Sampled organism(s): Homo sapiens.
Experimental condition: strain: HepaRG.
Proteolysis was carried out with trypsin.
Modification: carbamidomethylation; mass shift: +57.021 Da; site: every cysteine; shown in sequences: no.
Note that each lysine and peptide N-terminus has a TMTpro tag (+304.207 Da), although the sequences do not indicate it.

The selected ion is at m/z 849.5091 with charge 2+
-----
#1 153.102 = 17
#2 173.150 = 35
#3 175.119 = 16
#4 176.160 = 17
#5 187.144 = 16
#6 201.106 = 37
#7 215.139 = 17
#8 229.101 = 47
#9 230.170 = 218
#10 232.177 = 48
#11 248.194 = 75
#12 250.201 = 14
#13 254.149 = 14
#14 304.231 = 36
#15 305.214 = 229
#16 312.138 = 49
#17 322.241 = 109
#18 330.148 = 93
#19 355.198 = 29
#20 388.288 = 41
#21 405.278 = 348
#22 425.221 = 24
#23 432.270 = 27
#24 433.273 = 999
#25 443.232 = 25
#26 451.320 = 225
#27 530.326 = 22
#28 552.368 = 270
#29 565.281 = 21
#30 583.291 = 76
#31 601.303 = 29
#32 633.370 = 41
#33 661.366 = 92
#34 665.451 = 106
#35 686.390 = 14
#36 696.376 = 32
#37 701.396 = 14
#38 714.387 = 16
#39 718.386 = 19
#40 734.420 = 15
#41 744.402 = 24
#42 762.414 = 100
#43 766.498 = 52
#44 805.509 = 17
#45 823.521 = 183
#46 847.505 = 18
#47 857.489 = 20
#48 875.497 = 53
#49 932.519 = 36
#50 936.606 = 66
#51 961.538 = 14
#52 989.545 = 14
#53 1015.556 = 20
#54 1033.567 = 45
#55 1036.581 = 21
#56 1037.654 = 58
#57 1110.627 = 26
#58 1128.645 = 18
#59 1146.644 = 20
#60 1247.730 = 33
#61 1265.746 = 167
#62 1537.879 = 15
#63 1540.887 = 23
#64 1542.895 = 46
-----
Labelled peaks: 451.320 y1, 552.368 y2, 665.451 y3, 766.498 y4, 823.521 y5, 936.606 y6, 1037.654 y7, 1265.746 y9, 633.370 y9(2+), 433.273 b1, 530.326 b2, 661.366 b3, 762.414 b4, 875.497 b5, 932.519 b6, 1033.567 b7, 1146.644 b8, 805.509 y5-18, 1247.730 y9-18, 744.402 b4-18, 857.489 b5-18, 1015.556 b7-18, 1128.645 b8-18, 405.278 a1, 734.420 a4, 847.505 a5, 187.144 internal TL-28, 201.106 internal PM-28, 215.139 internal TL, 229.101 internal PM, 312.138 internal PMT-18, 330.148 internal PMT, 443.232 internal PMTL, 601.303 internal PMTLGT, 305.214 intact tag
Interpretation: QPMTLGTITK
Est. probability: 0.99
Calculated mass: 1697.0043 Da; Precursor error: -0.4 ppm; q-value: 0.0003; Source protein: BCAS3 microtubule associated cell migration factor (BCAS3, Q9H6U6); Residues: 534-543; Organism: Homo sapiens; Precursor neutral mass: 1697.004 Da; Stretches of unproven order: none